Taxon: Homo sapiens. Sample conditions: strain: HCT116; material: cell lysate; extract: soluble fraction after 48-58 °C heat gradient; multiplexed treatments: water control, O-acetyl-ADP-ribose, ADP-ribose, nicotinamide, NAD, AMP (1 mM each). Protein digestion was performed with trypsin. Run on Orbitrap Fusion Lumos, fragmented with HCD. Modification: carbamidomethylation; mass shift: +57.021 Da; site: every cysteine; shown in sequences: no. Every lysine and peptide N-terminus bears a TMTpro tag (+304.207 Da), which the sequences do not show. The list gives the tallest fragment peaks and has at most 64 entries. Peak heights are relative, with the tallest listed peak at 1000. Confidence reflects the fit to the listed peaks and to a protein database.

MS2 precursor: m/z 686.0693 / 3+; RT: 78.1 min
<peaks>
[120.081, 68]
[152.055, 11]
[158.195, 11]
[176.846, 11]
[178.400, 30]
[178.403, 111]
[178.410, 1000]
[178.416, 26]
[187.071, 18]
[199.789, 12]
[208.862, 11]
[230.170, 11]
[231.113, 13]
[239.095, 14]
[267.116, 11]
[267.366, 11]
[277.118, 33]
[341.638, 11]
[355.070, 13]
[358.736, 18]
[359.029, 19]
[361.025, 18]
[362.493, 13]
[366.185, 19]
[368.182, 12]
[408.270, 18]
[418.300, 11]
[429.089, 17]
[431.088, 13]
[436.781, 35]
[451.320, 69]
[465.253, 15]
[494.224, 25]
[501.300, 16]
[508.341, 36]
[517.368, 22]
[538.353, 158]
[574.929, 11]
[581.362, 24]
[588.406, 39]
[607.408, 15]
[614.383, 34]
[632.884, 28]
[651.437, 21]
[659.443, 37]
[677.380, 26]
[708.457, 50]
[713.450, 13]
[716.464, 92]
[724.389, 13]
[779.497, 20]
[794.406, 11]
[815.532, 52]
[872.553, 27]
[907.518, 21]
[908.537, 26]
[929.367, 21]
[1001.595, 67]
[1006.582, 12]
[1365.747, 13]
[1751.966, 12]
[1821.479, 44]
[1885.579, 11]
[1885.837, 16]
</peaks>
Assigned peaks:
* 451.320 = y1
* 538.353 = y2
* 651.437 = y3
* 708.457 = y4
* 779.497 = y5
* 908.537 = y6
* 418.300 = b1
* 517.368 = b2
* 588.406 = b3
* 659.443 = b4
* 716.464 = b5
* 815.532 = b6
* 872.553 = b7
* 1001.595 = b8
* 120.081 = imm(F)
ID: IVAAGVGEFEAGISK
Match confidence: very strong, 99%
Intensity explained: 28%; Measured neutral mass: 2055.186 Da; Residues the ladder does not order: none